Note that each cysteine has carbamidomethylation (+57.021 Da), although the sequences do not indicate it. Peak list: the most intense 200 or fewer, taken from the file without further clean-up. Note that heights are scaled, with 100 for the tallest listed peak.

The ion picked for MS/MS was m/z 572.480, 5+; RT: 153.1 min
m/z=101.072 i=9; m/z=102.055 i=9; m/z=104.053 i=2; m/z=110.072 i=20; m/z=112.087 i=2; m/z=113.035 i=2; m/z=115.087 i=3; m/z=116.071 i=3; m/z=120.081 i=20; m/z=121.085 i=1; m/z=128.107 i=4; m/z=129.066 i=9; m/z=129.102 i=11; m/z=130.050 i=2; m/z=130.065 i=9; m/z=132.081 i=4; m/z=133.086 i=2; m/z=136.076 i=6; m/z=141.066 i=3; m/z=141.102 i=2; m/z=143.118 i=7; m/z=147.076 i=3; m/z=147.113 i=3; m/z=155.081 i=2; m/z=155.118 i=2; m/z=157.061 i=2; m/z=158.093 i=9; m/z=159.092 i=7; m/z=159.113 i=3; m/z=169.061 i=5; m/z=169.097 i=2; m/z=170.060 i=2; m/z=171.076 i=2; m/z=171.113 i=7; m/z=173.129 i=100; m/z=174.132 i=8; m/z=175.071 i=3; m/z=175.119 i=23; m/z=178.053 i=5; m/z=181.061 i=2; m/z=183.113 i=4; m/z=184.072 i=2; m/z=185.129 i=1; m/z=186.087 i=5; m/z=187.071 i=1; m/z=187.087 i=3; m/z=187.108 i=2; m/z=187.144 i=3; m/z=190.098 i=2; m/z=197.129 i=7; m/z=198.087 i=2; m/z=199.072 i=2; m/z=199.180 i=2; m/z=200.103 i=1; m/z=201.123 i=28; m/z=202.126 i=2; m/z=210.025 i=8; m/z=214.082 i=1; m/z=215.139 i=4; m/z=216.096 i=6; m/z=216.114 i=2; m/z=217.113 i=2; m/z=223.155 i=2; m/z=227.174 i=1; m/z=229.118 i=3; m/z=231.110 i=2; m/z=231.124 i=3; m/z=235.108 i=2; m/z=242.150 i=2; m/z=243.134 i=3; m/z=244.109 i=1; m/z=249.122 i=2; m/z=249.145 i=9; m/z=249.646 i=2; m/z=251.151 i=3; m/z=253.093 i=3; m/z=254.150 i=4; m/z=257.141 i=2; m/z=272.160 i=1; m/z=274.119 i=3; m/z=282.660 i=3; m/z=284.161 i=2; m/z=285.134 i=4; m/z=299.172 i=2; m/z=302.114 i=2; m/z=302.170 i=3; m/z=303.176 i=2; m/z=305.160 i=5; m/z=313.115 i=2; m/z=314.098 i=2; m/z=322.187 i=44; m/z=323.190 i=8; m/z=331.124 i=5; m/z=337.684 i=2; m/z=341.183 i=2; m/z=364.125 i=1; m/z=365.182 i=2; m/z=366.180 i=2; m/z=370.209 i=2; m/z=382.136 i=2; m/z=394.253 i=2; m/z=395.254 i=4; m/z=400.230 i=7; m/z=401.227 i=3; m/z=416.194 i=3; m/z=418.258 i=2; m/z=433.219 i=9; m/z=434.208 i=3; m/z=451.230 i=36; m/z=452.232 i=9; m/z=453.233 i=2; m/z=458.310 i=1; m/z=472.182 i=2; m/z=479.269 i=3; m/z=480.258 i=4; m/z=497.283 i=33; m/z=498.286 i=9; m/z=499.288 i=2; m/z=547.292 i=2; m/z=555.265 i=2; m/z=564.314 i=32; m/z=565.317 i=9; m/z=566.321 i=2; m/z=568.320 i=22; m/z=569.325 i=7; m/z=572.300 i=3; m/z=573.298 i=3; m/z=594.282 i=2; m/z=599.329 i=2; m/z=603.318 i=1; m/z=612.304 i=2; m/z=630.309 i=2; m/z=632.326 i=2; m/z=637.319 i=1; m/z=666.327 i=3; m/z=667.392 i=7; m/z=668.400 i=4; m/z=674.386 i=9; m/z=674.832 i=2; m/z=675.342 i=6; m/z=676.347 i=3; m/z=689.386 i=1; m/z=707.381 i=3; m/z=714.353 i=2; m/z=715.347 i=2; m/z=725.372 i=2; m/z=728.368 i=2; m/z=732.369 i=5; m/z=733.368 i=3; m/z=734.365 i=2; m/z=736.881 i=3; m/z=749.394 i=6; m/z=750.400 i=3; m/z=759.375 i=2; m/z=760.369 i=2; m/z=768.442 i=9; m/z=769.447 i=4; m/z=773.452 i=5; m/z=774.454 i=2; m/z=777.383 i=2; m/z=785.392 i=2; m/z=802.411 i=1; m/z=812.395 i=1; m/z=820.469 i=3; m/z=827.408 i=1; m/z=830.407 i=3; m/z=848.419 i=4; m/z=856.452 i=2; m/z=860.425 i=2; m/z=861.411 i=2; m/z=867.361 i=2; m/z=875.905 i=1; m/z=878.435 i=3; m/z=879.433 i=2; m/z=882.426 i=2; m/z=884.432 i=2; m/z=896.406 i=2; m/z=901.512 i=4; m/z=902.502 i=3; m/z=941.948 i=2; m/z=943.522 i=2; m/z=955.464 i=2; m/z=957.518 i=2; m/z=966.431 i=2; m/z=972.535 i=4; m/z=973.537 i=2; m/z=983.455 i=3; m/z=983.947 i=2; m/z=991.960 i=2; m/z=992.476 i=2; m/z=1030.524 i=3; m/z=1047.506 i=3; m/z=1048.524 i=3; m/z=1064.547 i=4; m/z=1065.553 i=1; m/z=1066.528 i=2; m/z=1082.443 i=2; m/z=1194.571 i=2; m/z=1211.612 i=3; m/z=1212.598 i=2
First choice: SLTN[+0.9840]DWEDHLAVKHFSVEGQLEFR (85%); alternatively SLTNDWEDHLAVKHFSVEGQLEFR as its M+1 isotope (5%)
Formula: C128H188N34O41; Calculated monoisotopic mass: 2857.3671 Da; Bond coverage: 11 of 23; Measured neutral mass: 2857.364 Da; Residues whose order the peaks leave open: S1-L2, N4-K13, S16-V17, G19-Q20
Matched peaks for the leading candidate:
ion	m/z
y1	175.12
y2	322.19
y3	451.23
y4	564.31
y4^2+	282.66
y6	749.39
y7	878.44
y9	1064.55
y10	1211.61
y11^2+	674.83
b2	201.12
b3	302.17
y1-17	158.09
y2-17	305.16
y3-18	433.22
y3-17	434.21
y3-18^2+	217.11
y4-17	547.29
y5-17	675.34
y5-18^2+	337.68
y6-17	732.37
y7-18	860.43
y7-17	861.41
y9-17	1047.51
y10-17	1194.57
y11-17^2+	666.33
y20-18^2+	1212.60
b2-18	183.11
b3-18	284.16
a2	173.13
precursor^4+	715.35
internal AV-28	143.12
internal SV-28	159.11
internal EG-18	169.06
internal SV-18	169.10
internal AV	171.11
internal LA	185.13
internal GQ	186.09
internal EG	187.07
internal SV	187.11
internal LT-28	187.14
internal LT-18	197.13
internal LT	215.14
internal HL-28	223.16
internal VE	229.12
internal FS	235.11
internal QL	242.15
internal LE	243.13
internal HL	251.15
internal DH	253.09
internal HF-28	257.14
internal DW-28	274.12
internal HF	285.13
internal GQL	299.17
internal DW	302.11
internal EDH-18	364.13
internal EDH	382.14
imm. Q	101.07
imm. E	102.06
imm. H	110.07
imm. R-17	112.09
imm. F	120.08
imm. W	159.09
imm. F M+1	121.09
a2 M+1	174.13
b2 M+1	202.13
y2 M+1	323.19
y3 M+1	452.23
y3 M+2	453.23
y4 M+1	565.32
y4 M+2	566.32
y5-17 M+1	676.35
y6-17 M+1	733.37
y6 M+1	750.40
y7 M+1	879.43
y9 M+1	1065.55

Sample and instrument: The sample was sourced from Homo sapiens. Experimental condition: material: peripheral blood mononuclear cells; treatment: inflammatory stimulation; extract: cytoplasmic protein fraction; method: Q Exactive, shotgun LC-MS/MS. Proteolytic enzyme: trypsin. Note that fragmentation was by HCD.